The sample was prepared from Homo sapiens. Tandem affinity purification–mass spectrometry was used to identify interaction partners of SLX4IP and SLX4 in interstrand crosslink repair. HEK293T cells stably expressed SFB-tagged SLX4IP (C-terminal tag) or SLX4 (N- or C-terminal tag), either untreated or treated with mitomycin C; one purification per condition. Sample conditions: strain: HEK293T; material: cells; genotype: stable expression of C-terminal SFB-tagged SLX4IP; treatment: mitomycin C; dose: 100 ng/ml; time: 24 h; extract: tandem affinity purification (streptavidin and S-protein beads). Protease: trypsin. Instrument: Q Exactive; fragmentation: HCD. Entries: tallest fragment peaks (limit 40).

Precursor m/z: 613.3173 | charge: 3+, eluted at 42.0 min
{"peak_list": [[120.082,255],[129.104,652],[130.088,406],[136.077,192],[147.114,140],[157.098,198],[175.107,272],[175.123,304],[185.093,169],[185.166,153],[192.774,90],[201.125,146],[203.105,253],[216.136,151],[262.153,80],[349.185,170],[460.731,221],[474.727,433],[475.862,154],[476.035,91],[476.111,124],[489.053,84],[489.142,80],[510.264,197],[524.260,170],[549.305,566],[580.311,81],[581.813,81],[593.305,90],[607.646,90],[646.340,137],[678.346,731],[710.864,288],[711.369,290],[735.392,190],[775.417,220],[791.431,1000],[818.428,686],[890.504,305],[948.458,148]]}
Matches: {"TTSKEELHVLESLSSR, carrying a sodium ion in place of a proton (+21.982 Da) at an undetermined site": "90%"}
Protein: Protein SLX4IP (SLX4IP, Q5VYV7)
Fragment matches: 791.431: y7, 678.346: y6, 818.428: y14++, 549.305: y5, 474.727: b8++, 890.504: y8, 175.123: y1, 711.369: y12++ 13C, 710.864: y12++, 175.107: a2, 203.105: b2, 349.185: y3, 524.260: b9++, 185.093: b2-H2O, 216.136: int(SK), 948.458: b8, 201.125: int(SL), 646.340: y11++, 607.646: parent-NH3+++, 262.153: y2